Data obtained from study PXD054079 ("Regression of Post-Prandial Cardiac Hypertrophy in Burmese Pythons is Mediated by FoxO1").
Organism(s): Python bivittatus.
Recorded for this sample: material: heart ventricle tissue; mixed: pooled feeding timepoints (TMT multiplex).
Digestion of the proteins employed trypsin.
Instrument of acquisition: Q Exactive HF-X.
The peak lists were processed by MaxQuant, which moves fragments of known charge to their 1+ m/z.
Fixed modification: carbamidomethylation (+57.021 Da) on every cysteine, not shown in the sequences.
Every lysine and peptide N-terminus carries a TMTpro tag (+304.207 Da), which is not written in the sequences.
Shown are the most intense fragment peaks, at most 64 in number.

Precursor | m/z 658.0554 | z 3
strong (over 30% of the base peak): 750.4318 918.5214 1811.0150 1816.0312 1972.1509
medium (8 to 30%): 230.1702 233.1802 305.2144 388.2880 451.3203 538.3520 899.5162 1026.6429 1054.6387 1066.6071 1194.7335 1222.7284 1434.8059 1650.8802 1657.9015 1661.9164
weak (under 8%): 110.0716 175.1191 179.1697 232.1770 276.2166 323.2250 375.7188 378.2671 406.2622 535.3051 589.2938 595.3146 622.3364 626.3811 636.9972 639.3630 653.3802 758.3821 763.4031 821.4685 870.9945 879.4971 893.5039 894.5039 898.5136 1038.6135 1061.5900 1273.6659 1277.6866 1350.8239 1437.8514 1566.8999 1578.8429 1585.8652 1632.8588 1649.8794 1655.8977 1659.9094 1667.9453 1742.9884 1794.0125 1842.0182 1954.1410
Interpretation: TESKPAPDSK
Confidence in the match: almost certain
Other contenders: none close
PTMs: only the fixed ones
Monoisotopic mass: 1971.1458 Da
Matched intensity: 45%
Cleavages seen: 9 of 9
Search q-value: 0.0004
Protein: 17S U2 SnRNP complex component HTATSF1 (HTATSF1, A0A9F2KW90)
Residues: 44-53
Measured neutral mass: 1971.144 Da
Residues the ladder does not order: none
Peak assignments:
precursor: 1972.1509
y4: 750.4318
y6: 918.5214
b4: 1054.6387
y2: 538.3520
b6: 1222.7284
b8: 1434.8059
intact tag: 305.2144
a6: 1194.7335
y1: 451.3203
a4: 1026.6429
b2: 535.3051
b1: 406.2622
b3: 622.3364
y5: 821.4685
y8: 1437.8514
y4^2+: 375.7188
y7: 1350.8239
y9: 1566.8999
y3: 653.3802
a1: 378.2671